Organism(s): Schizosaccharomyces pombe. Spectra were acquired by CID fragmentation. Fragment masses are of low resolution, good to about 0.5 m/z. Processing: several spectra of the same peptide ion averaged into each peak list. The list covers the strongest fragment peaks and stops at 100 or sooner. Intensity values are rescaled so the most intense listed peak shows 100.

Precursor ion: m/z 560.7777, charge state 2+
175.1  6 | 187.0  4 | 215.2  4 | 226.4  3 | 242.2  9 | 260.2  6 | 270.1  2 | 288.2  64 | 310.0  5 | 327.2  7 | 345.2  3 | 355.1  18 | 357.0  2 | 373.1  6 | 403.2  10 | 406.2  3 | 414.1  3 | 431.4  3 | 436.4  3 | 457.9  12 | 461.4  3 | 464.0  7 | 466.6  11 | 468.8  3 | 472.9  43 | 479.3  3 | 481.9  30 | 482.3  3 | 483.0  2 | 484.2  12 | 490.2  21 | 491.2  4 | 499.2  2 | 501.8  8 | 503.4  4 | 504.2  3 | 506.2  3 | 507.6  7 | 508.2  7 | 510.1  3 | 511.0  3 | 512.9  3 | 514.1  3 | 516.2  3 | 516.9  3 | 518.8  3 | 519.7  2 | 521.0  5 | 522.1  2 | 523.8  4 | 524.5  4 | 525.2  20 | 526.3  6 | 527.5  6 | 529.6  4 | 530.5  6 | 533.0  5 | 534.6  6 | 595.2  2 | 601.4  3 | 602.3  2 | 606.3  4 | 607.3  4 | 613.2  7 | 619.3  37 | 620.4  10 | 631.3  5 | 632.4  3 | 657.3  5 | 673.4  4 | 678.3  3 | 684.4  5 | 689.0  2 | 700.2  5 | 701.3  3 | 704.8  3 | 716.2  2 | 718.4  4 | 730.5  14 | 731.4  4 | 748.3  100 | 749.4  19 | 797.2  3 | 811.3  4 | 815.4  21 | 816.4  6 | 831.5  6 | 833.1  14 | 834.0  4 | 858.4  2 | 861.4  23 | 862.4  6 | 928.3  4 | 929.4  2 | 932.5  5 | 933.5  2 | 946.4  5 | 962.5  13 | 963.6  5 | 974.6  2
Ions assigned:
m/z 175.1: y1
m/z 288.2: y2
m/z 403.2: y3
m/z 490.2: y4
m/z 619.3: y5
m/z 748.3: y6
m/z 861.4: y7
m/z 962.5: y8
m/z 481.9: y8++
m/z 373.1: b4
m/z 631.3: b6
m/z 946.4: b9
m/z 472.9: y8-H2O++
m/z 242.2: b3-H2O
m/z 355.1: b4-H2O
m/z 484.2: b5-H2O
m/z 815.4: b8-H2O
m/z 345.2: a4
m/z 491.2: y4 iso1
m/z 620.4: y5 iso1
m/z 749.4: y6 iso1
m/z 816.4: b8-H2O iso1
m/z 862.4: y7 iso1
m/z 963.6: y8 iso1
Match: SATIEESDIR
Posterior probability: 99%
Modified residues: none | Explained intensity: 58% | Cleavages seen: 8 of 9